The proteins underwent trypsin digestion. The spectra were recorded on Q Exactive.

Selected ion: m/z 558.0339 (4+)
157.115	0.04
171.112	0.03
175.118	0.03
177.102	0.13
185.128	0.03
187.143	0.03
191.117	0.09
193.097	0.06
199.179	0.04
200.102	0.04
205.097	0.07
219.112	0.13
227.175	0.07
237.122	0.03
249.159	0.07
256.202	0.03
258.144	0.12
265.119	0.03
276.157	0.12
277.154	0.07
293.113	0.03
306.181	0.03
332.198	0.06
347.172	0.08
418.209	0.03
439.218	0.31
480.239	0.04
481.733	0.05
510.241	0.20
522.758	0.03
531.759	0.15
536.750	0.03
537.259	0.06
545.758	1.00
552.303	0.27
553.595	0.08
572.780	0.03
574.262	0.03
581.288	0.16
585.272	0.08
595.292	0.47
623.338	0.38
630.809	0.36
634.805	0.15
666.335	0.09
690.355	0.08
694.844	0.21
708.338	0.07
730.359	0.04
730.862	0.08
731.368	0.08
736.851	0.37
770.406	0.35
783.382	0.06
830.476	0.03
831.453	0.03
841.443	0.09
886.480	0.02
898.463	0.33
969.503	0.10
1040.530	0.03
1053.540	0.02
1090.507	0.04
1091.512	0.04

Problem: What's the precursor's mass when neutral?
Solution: That works out to 2228.106 Da: (m/z − 1.00728) × 4.

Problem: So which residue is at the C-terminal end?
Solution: The residue is lysine (K).

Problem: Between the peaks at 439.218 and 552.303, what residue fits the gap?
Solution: The distance between the peaks is 113.085, which fits the residue mass of leucine or isoleucine (L/I), 113.084.

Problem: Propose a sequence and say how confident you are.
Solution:
  HKEHLGEMGAVAAGAFALYEK, 0.99

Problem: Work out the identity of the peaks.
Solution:
* 171.112 = LG internal
* 185.128 = AL internal
* 191.117 = AF-CO internal
* 200.102 = AAG internal
* 219.112 = AF internal
* 249.159 = LY-CO internal
* 258.144 = y2-H2O
* 265.119 = YE-CO internal
* 276.157 = y2
* 277.154 = LY internal
* 293.113 = YE internal
* 332.198 = FAL internal
* 347.172 = AGAF internal
* 439.218 = y3
* 481.733 = b8 2+
* 510.241 = b9 2+
* 536.750 = b10-H2O 2+
* 545.758 = b10 2+
* 552.303 = y4
* 595.292 = b11 2+
* 623.338 = y5
* 630.809 = b12 2+
* 666.335 = b13 2+
* 694.844 = b14 2+
* 730.359 = b15 2+
* 770.406 = y6
* 841.443 = y7
* 898.463 = y8
* 969.503 = y9
* 1040.530 = y10
* 1090.507 = b10
* 1091.512 = b10 isotope